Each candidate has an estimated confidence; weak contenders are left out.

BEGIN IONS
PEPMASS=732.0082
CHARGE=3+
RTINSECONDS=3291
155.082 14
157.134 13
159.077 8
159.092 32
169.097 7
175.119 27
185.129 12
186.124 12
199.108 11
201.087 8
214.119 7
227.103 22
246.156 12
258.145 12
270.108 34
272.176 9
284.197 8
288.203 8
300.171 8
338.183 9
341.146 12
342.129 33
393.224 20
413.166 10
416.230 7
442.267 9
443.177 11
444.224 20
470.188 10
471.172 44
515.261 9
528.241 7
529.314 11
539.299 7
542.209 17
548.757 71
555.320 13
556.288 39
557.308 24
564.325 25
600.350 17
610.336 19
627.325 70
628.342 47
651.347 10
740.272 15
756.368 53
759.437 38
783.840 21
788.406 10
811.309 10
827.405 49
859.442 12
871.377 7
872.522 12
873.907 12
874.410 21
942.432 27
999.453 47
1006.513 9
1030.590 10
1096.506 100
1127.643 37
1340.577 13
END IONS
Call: TGVWLAPEDEPGDAEAYFAR - almost certain
Modified residues: none
Calculated monoisotopic mass: 2193.0015 Da
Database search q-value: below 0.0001
Neutral mass: 2193.003 Da
Order not shown by the fragments: T1-G2, P7-E8, D9-E10
Matched peaks:
mz,ion
155.082,int(PG)
157.134,int(LA-28)
159.077,b2
159.092,W immonium
169.097,int(AP)
175.119,y1
185.129,int(LA)
199.108,int(PE-28)
201.087,int(AE)
227.103,int(PE)
246.156,y2
258.145,b3
270.108,int(PGD)
272.176,int(WL-28)
300.171,int(WL)
341.146,int(PGDA)
342.129,int(PED)
393.224,y3
413.166,int(APED)
416.230,a4
444.224,b4
470.188,int(PGDAE)
471.172,int(PEDE)
529.314,a5
539.299,b5-18
548.757,y10^2
556.288,y4
557.308,b5
600.350,a6
610.336,b6-18
627.325,y5
628.342,b6
756.368,y6
783.840,y14^2
827.405,y7
942.432,y8
999.453,y9
1096.506,y10
1340.577,y12

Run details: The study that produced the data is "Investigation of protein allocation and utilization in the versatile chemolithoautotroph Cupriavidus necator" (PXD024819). Biological source: Cupriavidus necator H16. Sample details: strain: H16 (DSM 428); genome: GCA_000009285.2; material: whole cells; setting: chemostat steady state; medium: minimal medium, ammonium limitation (fructose carbon source); dilution rate: 0.20 per hour. The proteins were cleaved with trypsin. Measured on Q Exactive HF (HCD).